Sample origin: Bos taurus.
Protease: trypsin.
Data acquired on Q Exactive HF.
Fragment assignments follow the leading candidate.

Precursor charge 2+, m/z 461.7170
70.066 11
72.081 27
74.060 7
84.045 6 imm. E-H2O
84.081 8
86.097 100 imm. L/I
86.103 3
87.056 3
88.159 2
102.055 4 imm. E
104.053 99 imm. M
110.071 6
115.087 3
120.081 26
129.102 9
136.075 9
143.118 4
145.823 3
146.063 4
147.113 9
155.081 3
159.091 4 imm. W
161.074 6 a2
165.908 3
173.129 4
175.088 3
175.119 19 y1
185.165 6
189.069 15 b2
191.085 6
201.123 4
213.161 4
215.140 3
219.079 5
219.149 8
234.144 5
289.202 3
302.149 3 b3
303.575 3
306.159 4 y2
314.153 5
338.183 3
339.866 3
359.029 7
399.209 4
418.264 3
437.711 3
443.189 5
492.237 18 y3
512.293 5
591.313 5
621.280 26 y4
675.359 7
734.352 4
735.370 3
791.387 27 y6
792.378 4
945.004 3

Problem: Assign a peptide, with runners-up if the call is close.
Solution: MGIEWMR
Confidence: firm

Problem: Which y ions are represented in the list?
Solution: y1, y2, y3, y4 and y6.